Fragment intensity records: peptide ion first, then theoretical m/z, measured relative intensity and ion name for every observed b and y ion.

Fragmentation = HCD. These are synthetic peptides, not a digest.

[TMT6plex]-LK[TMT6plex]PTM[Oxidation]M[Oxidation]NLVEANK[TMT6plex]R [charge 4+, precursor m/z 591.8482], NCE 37
175.119 ... 24 y1
343.254 ... 18 b1
350.760 ... 88 b2^2
359.232 ... 100 y4^2
449.810 ... 18 b4^2
473.288 ... 6 y6^2
523.328 ... 12 b5^2
529.830 ... 6 y7^2
586.851 ... 18 y8^2
646.420 ... 24 y3
653.867 ... 12 b7^2
710.409 ... 18 b8^2
832.937 ... 6 y12^2
846.500 ... 12 y5
945.568 ... 6 y6

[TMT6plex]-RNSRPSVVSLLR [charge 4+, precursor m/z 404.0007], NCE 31
175.119 ... 56 y1
193.639 ... 6 b1^2
248.487 ... 6 b4^3
288.203 ... 22 y2
309.849 ... 17 b6^3
342.872 ... 11 b7^3
372.227 ... 6 b4^2
375.895 ... 11 b8^3
401.287 ... 22 y3
404.905 ... 28 b9^3
442.600 ... 11 b10^3
464.270 ... 11 b6^2
488.319 ... 100 y4
500.314 ... 17 b2
513.804 ... 17 b7^2
557.341 ... 6 y10^2
563.338 ... 6 b8^2
587.388 ... 33 y5
606.854 ... 39 b9^2
614.362 ... 6 y11^2
663.396 ... 22 b10^2
870.541 ... 6 y8

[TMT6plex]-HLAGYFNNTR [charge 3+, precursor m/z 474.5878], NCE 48
175.119 ... 13 y1
184.118 ... 7 b1^2
240.660 ... 3 b2^2
276.167 ... 5 y2
304.690 ... 1 b4^2
367.229 ... 100 b1
390.210 ... 5 y3
480.313 ... 17 b2
504.252 ... 11 y4
551.350 ... 9 b3
608.372 ... 8 b4
651.321 ... 7 y5
871.406 ... 2 y7

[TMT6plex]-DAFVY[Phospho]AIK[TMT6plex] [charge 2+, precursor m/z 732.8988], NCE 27
345.197 ... 100 b1
376.276 ... 97 y1
416.234 ... 70 b2
489.360 ... 19 y2
560.397 ... 18 y3
563.303 ... 47 b3
662.371 ... 41 b4
803.427 ... 43 y4
902.495 ... 37 y5
905.401 ... 14 b5
976.438 ... 18 b6
1049.563 ... 41 y6
1089.522 ... 42 b7
1120.600 ... 36 y7

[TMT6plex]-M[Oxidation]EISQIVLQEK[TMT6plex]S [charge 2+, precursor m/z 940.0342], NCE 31
377.206 ... 23 b1
463.308 ... 71 y2
506.248 ... 39 b2
592.350 ... 49 y3
619.332 ... 33 b3
706.364 ... 14 b4
720.409 ... 60 y4
833.493 ... 83 y5
834.423 ... 27 b5
887.513 ... 57 b11^2
932.561 ... 100 y6
947.507 ... 36 b6
1045.646 ... 32 y7
1046.575 ... 34 b7
1159.659 ... 16 b8
1173.704 ... 18 y8
1260.736 ... 54 y9
1287.718 ... 6 b9
1373.820 ... 21 y10
1416.761 ... 5 b10
1502.863 ... 15 y11

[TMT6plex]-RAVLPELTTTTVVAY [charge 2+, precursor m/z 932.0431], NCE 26
182.081 ... 3 y1
253.118 ... 5 y2
352.187 ... 3 y3
504.824 ... 1 b7^2
555.348 ... 2 b8^2
556.377 ... 2 b3
605.871 ... 4 b9^2
656.395 ... 11 b10^2
669.461 ... 9 b4
706.919 ... 42 b11^2
756.453 ... 71 b12^2
805.988 ... 100 b13^2
841.506 ... 61 b14^2
895.556 ... 2 b6
1008.640 ... 2 b7
1109.688 ... 2 b8
1210.736 ... 1 b9
1311.783 ... 1 b10
1412.831 ... 1 b11
1511.899 ... 2 b12